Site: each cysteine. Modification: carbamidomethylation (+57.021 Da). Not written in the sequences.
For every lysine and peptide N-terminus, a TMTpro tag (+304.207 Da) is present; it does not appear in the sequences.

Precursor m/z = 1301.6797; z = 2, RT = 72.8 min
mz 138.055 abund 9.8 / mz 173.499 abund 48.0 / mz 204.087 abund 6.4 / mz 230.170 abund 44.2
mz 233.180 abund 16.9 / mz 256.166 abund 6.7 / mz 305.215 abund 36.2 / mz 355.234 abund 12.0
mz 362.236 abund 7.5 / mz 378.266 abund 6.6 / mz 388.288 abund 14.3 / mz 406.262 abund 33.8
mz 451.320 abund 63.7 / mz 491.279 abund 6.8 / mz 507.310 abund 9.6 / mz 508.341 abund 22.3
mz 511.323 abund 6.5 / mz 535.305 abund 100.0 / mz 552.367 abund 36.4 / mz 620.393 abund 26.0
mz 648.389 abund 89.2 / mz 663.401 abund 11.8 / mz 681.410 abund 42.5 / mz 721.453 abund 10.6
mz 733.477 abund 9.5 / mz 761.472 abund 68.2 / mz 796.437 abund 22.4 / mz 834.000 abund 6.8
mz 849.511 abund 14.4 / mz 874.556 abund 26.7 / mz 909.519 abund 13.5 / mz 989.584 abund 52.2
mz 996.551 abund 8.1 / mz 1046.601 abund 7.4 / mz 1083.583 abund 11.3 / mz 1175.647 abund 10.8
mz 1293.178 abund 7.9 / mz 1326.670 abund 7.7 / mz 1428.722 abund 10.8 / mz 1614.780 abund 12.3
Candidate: TEILLDGETGGESSLDETK
Chance of being right: 99%
Theoretical neutral mass: 2601.3518 Da
Precursor error: -2.7 ppm
Matched intensity: 73%
Cleavages seen: 16 of 18
Measured neutral mass: 2601.345 Da
Fragment ions: tag ion at 305.215, a1 at 378.266, b1 at 406.262, y1 at 451.320, a2 at 507.310, b2 at 535.305, y2 at 552.367, a3 at 620.393, b3 at 648.389, y3-H2O at 663.401, y3 at 681.410, a4 at 733.477, b4 at 761.472, y4 at 796.437, b5 at 874.556, y5 at 909.519, b6 at 989.584, y6 at 996.551, b7 at 1046.601, y7 at 1083.583, b8 at 1175.647, precursor-NH3++ at 1293.178, y10 at 1326.670

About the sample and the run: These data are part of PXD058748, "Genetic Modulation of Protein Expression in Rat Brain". Origin (species): Rattus norvegicus. Recorded for this sample: material: whole brain. enzyme=trypsin. Instrument used: Orbitrap Fusion. Fragmentation used: HCD.